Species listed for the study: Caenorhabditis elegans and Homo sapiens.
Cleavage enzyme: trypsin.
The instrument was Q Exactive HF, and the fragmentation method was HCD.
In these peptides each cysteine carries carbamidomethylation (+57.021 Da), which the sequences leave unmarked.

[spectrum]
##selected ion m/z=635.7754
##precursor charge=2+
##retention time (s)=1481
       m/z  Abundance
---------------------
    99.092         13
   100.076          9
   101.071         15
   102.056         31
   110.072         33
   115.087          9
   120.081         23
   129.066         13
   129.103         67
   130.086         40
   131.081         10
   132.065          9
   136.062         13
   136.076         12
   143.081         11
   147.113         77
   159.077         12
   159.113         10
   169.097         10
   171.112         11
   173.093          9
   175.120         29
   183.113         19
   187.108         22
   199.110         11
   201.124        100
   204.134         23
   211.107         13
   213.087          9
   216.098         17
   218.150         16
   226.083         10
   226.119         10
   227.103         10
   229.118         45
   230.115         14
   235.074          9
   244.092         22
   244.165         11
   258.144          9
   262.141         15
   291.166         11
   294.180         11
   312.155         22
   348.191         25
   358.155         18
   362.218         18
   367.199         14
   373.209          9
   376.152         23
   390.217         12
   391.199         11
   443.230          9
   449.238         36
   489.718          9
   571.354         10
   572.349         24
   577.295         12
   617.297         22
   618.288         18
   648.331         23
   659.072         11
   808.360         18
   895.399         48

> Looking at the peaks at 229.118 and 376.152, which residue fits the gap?
The peaks are 147.034 apart, matching methionine (M) with oxidation with residue mass 147.035.

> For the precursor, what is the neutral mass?
The calculation (m/z − 1.00728) × 2 returns 1269.536 Da.

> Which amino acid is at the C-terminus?
Lysine, written K.

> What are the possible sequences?
DLM(ox)SCAQTGSGK [99%]

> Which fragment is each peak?
147.113 y1, 204.134 y2, 291.166 y3, 348.191 y4, 449.238 y5, 577.295 y6, 648.331 y7, 808.360 y8, 895.399 y9, 229.118 b2, 376.152 b3, 129.103 y1-H2O, 130.086 y1-NH3, 187.108 y2-NH3, 211.107 b2-H2O, 312.155 b3-CH4SO, 201.124 a2, 131.081 internal TG-CO, 159.077 internal TG, 230.115 internal QT, 235.074 internal M(ox)S, 101.071 imm(Q)